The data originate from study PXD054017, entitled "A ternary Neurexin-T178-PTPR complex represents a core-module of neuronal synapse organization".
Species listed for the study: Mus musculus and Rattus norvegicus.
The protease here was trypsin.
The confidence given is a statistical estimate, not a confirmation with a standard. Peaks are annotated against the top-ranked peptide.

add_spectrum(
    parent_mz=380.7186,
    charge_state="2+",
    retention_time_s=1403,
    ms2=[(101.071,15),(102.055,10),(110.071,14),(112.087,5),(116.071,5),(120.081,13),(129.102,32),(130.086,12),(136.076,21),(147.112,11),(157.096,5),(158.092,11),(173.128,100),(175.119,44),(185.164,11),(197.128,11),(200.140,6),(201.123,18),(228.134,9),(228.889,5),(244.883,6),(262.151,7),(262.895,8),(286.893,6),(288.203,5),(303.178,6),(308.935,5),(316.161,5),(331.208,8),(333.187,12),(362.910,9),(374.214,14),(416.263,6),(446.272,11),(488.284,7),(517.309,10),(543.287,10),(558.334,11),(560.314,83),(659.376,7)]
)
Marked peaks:
* 112.087 = immonium R-NH3
* 158.092 = y1-NH3
* 173.128 = a2
* 175.119 = y1
* 200.140 = int(NL-CO)
* 201.123 = b2
* 228.134 = int(NL)
* 262.151 = y2
* 316.161 = y3-NH3
* 333.187 = y3
* 446.272 = y4
* 543.287 = y5-NH3
* 560.314 = y5
* 659.376 = y6
Assignment: TVNLASR
Est. probability: 0.50
Not ruled out: TVNIASR (prob. 0.50)
These differ only by I and L, which have the same mass.
Neutral mass: 759.423 Da